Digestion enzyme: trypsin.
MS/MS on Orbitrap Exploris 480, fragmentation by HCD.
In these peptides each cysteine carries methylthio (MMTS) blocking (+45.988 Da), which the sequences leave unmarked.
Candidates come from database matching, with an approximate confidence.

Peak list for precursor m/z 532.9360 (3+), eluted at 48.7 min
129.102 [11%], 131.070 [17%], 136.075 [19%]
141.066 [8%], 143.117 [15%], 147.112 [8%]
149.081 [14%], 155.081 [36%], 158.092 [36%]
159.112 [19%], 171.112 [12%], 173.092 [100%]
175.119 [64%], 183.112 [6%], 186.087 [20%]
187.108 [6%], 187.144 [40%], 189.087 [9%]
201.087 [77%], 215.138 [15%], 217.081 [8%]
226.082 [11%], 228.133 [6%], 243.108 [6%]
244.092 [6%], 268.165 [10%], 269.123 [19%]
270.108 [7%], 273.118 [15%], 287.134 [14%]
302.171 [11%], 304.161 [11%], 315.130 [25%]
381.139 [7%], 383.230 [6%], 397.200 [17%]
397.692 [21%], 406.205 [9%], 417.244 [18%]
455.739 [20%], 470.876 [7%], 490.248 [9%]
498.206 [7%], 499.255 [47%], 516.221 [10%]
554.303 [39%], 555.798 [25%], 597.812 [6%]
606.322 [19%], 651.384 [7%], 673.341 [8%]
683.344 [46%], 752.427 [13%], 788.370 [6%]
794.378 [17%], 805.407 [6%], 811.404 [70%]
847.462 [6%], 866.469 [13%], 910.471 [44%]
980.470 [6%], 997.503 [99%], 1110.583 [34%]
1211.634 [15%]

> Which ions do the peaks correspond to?
y1 = 175.119, y2 = 304.161, y3 = 417.244, y4 = 554.303, y5 = 683.344, y6 = 811.404, y6++ = 406.205, y7 = 910.471, y7++ = 455.739, y8 = 997.503, y8++ = 499.255, y9 = 1110.583, y9++ = 555.798, y10 = 1211.634, y10++ = 606.322, b2 = 201.087, b3 = 315.130, y1-NH3 = 158.092, y6-NH3 = 794.378, y6-H2O++ = 397.200, y6-NH3++ = 397.692, y8-NH3 = 980.470, y8-H2O++ = 490.248, y10-NH3++ = 597.812, a2 = 173.092, a3 = 287.134, int. SV-CO = 159.112, int. NA = 186.087, int. SV = 187.108, int. TL-CO = 187.144, int. TL = 215.138, int. EN-H2O = 226.082, int. VQ = 228.133, int. EN = 244.092, int. TLS = 302.171

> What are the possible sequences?
AENATLSVQEHIER
Estimated probability: 0.99

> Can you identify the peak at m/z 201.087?
Ion b2 is the peak at m/z 201.087: the first 2 residues (AE), charge 1+.